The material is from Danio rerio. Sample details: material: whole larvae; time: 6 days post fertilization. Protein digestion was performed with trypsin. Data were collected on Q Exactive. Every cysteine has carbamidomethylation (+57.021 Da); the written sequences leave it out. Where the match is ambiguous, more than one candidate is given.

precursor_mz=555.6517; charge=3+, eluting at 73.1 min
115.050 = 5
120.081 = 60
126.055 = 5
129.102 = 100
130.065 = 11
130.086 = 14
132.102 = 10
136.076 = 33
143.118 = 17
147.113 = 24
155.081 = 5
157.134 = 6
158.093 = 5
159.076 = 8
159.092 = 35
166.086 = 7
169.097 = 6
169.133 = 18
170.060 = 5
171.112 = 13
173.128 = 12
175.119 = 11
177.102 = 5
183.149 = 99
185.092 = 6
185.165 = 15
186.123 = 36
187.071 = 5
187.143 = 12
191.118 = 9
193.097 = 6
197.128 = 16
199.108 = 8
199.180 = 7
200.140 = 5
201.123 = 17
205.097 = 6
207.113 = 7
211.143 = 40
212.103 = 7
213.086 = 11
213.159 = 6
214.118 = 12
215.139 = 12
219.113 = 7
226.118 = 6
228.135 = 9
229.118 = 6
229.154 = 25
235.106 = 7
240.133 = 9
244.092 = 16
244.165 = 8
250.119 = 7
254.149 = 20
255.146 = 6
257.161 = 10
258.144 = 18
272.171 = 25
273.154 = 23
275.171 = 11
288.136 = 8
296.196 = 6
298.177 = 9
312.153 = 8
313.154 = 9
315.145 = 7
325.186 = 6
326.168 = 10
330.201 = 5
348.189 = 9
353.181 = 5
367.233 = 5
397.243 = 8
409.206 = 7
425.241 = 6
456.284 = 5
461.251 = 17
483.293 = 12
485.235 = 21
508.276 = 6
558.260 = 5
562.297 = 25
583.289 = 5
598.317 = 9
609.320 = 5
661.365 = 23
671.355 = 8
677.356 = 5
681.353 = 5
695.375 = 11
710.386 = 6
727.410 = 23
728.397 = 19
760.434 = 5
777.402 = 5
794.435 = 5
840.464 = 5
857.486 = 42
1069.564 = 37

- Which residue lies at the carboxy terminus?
  Lysine, written K.

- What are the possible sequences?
  #1 IPISGKPDPVVTWQK (0.99)

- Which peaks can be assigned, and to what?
  129.10 y1-H2O, 130.09 y1-NH3, 147.11 y1, 159.09 W immonium, 183.15 a2, 211.14 b2, 255.15 internal SGK-H2O, 257.16 y2-H2O, 258.14 y2-NH3, 273.15 internal SGK, 275.17 y2, 296.20 internal PVV, 298.18 internal PIS, 312.15 internal DPV, 397.24 internal PVVT, 409.21 internal PDPV, 461.25 y3, 483.29 internal PISGK, 508.28 internal PDPVV, 562.30 y4, 609.32 internal PDPVVT, 661.37 y5, 671.36 y12 2+, 760.43 y6, 840.46 y7-NH3, 857.49 y7, 1069.56 y9

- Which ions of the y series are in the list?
  y1, y2, y3, y4, y5, y6, y7, y9 and y12.

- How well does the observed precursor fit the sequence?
  Theory gives m/z 555.6505; the error is then +2.1 ppm.